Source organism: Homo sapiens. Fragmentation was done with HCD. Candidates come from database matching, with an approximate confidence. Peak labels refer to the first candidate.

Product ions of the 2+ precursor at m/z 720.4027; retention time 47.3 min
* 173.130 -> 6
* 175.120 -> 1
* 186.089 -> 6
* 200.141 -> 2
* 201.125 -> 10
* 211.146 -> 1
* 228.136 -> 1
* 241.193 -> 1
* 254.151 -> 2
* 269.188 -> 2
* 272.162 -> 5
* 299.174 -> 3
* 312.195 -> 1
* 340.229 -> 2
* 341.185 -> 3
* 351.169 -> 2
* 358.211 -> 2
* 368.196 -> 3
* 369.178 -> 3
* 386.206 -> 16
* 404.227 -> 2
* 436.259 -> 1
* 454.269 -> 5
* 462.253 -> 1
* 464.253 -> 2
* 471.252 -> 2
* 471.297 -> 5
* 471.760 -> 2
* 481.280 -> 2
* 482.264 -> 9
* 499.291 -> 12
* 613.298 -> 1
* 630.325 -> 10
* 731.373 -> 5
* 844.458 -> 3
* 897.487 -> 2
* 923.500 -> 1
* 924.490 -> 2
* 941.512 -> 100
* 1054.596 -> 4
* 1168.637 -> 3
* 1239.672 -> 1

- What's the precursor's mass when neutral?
  1438.791 Da, obtained as 2 × (m/z − 1.00728).

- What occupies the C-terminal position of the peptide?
  The residue is arginine (R).

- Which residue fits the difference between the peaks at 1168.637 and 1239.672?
  The two peaks differ by 71.035; this matches alanine (A), residue mass 71.037.

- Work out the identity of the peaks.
  175.12 y1 +R, 404.23 y3 +TQ, 630.33 y5 +PE, 731.37 y6 +T, 844.46 y7 +L, 941.51 y8 +P, 1054.60 y9 +I, 1168.64 y10 +N, 1239.67 y11 +A, 201.13 b2 +SL, 272.16 b3 +A, 386.21 b4 +N, 499.29 b5 +I, 613.30 y5-NH3, 923.50 y8-H2O, 924.49 y8-NH3, 462.25 y8-H2O 2+, 254.15 b3-H2O, 368.20 b4-H2O, 369.18 b4-NH3, 481.28 b5-H2O, 482.26 b5-NH3, 173.13 a2, 358.21 a4, 471.30 a5, 186.09 int. AN, 200.14 int. NI-CO, 211.15 int. IP, 228.14 int. NI, 299.17 int. LAN, 312.20 int. PLT

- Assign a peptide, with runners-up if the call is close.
  1. SLANIPLTPETQR, confident

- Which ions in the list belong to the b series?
  b2, b3, b4 and b5.

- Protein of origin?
  Transcription factor AP-4 (TFAP4, Q01664), residues 30 to 42.

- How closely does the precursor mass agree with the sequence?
  Computed m/z 720.3963, giving +8.9 ppm error.